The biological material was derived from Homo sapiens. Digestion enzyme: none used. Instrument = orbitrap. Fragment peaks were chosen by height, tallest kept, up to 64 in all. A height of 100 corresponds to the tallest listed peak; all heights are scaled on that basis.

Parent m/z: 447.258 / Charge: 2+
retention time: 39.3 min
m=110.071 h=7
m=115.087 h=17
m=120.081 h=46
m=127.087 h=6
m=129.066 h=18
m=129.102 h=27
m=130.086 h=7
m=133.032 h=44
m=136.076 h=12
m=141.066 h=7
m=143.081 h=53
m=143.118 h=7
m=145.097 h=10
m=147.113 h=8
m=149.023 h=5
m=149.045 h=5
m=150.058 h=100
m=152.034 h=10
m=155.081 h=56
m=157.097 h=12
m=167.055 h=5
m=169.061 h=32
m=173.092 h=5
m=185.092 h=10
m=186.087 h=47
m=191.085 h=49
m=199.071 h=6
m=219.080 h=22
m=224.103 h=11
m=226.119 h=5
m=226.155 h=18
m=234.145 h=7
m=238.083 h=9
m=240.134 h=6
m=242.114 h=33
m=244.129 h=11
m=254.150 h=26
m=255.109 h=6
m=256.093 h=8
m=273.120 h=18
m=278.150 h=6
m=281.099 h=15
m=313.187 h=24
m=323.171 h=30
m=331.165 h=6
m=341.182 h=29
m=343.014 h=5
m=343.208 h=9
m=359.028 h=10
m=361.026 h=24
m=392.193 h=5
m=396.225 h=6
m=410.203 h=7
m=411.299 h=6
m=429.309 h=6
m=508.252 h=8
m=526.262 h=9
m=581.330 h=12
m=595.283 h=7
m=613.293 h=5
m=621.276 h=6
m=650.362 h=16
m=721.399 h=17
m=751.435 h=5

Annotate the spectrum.
147.113 (y(1)) | 234.145 (y(2)) | 581.330 (y(5)) | 751.435 (y(7)) | 143.081 (b(2)) | 313.187 (b(4)) | 129.102 (y(1)-H2O) | 130.086 (y(1)-NH3) | 115.087 (a(2)) | 120.081 (immonium F)

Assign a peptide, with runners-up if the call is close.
{"AAAVSFISK": "confident, 98%"}
Probable second peptide in the scan: GQSPGVSMM (2+, m/z 447.20): 150.058 (y(1)) | 186.087 (b(2)) | 273.120 (b(3)) | 281.099 (y(2)) | 526.262 (b(6)) | 613.293 (b(7)) | 621.276 (y(6))